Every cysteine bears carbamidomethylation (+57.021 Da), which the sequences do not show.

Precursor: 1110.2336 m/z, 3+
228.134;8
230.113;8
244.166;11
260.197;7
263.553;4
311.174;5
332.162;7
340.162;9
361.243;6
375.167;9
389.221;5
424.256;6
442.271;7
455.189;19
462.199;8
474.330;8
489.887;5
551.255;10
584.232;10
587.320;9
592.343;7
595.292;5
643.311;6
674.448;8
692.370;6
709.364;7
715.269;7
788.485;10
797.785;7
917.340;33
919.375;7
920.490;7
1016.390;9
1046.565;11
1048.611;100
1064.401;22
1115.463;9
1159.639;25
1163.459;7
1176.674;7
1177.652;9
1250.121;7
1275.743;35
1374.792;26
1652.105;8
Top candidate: LVQTYSVFPNQDEMSDVVVQPYNSLLTLK at M+1
Match confidence: fairly confident, 85%
PTMs: none | Formula: C150H235N35O48S | Calculated mass: 3326.6744 Da | Intensity explained: 62% | Bond coverage: 11 of 28 | Protein: Tubulin gamma-1 chain (TUBG1, P23258) | Neutral mass: 3327.679 Da (M+1 peak) | Stretches of unproven order: L1-T4, Y5-S6, V7-V17, P21-Y22, S24-L25, L28-K29
Fragment annotation: 228.134 internal VQ | 230.113 internal QT | 260.197 y2 | 340.162 internal PNQ | 361.243 y3 | 375.167 internal PYN | 424.256 b4-H2O | 442.271 b4 | 455.189 internal PNQD | 462.199 internal PYNS | 474.330 y4 | 584.232 internal PNQDE | 587.320 b5-H2O | 674.448 y6 | 692.370 b6 | 788.485 y7 | 920.490 b8-H2O | 1048.611 y9 | 1159.639 y10-NH3 | 1176.674 y10 | 1275.743 y11 | 1374.792 y12

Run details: The biological source of the sample is Homo sapiens. The sample: material: colon mucosa biopsy; clinical group: rheumatoid arthritis, gastrointestinal healthy; method: label-free LC-MS/MS, Q Exactive Plus, positive DDA. Digestion enzyme: trypsin. Fragmentation type: HCD.